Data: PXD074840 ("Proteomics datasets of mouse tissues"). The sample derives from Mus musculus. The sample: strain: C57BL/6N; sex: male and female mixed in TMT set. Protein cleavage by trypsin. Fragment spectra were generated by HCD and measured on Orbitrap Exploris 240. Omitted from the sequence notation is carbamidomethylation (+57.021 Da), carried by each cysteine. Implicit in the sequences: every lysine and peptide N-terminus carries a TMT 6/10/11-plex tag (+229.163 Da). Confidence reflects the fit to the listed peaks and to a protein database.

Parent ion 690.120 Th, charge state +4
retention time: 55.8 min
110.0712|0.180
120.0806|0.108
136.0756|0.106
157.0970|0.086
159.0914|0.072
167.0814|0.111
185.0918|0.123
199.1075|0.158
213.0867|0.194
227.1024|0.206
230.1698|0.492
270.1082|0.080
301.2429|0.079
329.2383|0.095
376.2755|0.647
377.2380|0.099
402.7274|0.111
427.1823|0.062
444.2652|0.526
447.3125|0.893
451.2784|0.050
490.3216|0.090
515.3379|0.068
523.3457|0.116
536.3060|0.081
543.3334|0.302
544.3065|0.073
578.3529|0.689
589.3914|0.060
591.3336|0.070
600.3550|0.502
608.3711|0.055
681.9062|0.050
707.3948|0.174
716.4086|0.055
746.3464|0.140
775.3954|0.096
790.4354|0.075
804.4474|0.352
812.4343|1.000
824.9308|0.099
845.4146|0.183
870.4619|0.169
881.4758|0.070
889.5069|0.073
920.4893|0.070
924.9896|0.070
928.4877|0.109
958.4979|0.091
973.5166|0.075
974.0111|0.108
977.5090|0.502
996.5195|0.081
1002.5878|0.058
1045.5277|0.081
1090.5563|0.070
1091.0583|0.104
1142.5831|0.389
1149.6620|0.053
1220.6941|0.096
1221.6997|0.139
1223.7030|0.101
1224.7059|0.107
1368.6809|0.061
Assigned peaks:
m/z 376.2755: y1 +K
m/z 447.3125: y2 +A
m/z 578.3529: y3 +M
m/z 707.3948: y4 +E
m/z 804.4474: y5 +P
m/z 402.7274: y5(2+)
m/z 775.3954: y11(2+)
m/z 824.9308: y12(2+) +V
m/z 881.4758: y13(2+) +L
m/z 924.9896: y14(2+) +S
m/z 973.5166: y15(2+) +P
m/z 329.2383: b1 +V
m/z 444.2652: b2 +D
m/z 543.3334: b3 +V
m/z 600.3550: b4 +G
m/z 812.4343: b6 +PD
m/z 996.5195: b8 +PS
m/z 870.4619: b14(2+)
m/z 977.5090: b16(2+) +VD
m/z 1090.5563: b18(2+) +PE
m/z 301.2429: a1
m/z 515.3379: a3
m/z 157.0970: int(VG)
m/z 167.0814: int(PS-18)
m/z 185.0918: int(PS)
m/z 199.1075: int(PE-28)
m/z 213.0867: int(PD)
m/z 227.1024: int(PE)
m/z 270.1082: int(GPD)
m/z 427.1823: int(PDVD)
m/z 716.4086: int(PSLVYR)
m/z 136.0756: imm. Y
m/z 230.1698: tag ion
m/z 974.0111: y15(2+) isotope
m/z 1091.0583: b18(2+) isotope
Best candidate: VDVGPDPSLVYRPDVDPEMAK
Estimated probability: 0.99
Monoisotopic mass: 2756.4461 Da; Intensity explained: 74%; Protein: Inositol oxygenase (Miox, Q9QXN5); Species: Mus musculus